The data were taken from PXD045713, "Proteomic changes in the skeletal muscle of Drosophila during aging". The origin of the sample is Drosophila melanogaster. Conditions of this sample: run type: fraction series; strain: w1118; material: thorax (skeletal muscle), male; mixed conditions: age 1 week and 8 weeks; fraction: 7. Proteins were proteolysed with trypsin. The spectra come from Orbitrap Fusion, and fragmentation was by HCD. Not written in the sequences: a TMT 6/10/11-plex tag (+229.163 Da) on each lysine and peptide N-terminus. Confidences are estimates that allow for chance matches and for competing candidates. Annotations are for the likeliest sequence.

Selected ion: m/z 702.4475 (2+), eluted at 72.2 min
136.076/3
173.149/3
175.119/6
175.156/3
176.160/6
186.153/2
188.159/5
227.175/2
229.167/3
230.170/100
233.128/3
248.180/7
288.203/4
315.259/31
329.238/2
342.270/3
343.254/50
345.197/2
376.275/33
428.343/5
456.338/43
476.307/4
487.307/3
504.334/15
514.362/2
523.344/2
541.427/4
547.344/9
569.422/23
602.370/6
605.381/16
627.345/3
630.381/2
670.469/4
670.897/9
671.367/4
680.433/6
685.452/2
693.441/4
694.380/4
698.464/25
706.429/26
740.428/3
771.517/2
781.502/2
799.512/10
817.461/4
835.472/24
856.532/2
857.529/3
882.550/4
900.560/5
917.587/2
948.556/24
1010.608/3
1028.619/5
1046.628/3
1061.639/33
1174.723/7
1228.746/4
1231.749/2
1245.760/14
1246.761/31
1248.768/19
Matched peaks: LL internal (227.175), tag ion (230.170), a1 (315.259), b1 (343.254), y1 (376.275), a2 (428.343), b2 (456.338), y2-NH3 (487.307), y2 (504.334), a3 (541.427), b3 (569.422), y3 (605.381), a4 (670.469), prec-H2O++ (693.441), b4 (698.464), y4 (706.429), a5 (771.517), b5-H2O (781.502), b5 (799.512), y5-H2O (817.461), y5 (835.472), b6-H2O (882.550), b6 (900.560), y6 (948.556), b7-H2O (1010.608), b7 (1028.619), y7 (1061.639)
First choice: ILLETTQK
Chance of being right: 99%
Elemental formula: C58[13C]8H116N12[15N]2O18; Measured neutral mass: 1402.880 Da; Order taken from the database: none